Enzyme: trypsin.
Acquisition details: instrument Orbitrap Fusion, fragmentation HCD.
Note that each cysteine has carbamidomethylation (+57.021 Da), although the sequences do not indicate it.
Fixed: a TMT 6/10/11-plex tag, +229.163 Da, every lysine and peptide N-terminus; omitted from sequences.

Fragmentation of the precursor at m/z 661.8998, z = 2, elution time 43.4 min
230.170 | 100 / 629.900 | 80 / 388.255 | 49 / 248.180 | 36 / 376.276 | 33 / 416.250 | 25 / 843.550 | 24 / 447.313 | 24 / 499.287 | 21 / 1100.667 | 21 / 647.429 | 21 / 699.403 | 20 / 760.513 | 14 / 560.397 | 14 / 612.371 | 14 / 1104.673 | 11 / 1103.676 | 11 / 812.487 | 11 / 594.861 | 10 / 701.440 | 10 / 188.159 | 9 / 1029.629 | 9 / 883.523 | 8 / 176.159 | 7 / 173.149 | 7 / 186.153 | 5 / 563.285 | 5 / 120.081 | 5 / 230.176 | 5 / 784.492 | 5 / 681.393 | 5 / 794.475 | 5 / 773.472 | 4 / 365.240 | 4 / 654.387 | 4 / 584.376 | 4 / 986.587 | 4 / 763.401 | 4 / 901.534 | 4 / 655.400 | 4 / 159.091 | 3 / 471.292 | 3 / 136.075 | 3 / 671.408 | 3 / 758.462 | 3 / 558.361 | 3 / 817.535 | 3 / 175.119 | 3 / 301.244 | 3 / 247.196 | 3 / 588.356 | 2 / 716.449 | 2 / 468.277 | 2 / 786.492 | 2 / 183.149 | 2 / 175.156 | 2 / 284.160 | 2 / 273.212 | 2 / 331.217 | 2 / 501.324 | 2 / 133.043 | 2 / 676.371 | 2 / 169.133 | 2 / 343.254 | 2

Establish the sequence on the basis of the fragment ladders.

Neutral precursor mass: 1321.785 Da, from m/z 661.8998 at charge 2+.

From the C-terminus, the y series, with water plus one proton (19.018) as its origin:
y1 376.276: +357.258 = K(+229.16)
y2 447.313: +71.037 = A
y3 560.397: +113.084 = L/I
y4 647.429: +87.032 = S
y5 760.513: +113.084 = L/I
From the last y ion to the intact peptide (MH+): 562.28 = a mass that would fit M(+15.99) + W, after taking off the terminal +229.16

b-ion series, N-terminus onward, starting at 1.007 (a proton):
b1 416.250: +415.243 = W with the terminal +229.16
b2 563.285: +147.035 = M(+15.99)
b3 676.371: +113.086 = L/I
b4 763.401: +87.030 = S
Mass difference, last b ion to MH+ minus H2O: 541.38 = an unassigned stretch

WM[Oxidation]LSLAK, calculated mass 1321.783 Da, is the peptide that was matched. Telling L from I takes more than these masses.

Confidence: almost certain
Explained peaks:
ion	m/z
imm W	159.091
cleaved tag	230.170
y1	376.276
a1	388.255
b1	416.250
y2	447.313
b2-CH4SO	499.287
y3	560.397
b2	563.285
b3-CH4SO	612.371
p-CH4SO++	629.900
y4	647.429
b3	676.371
b4-CH4SO	699.403
y5	760.513
b4	763.401
b5-CH4SO	812.487
y6-CH4SO	843.550
b6-CH4SO	883.523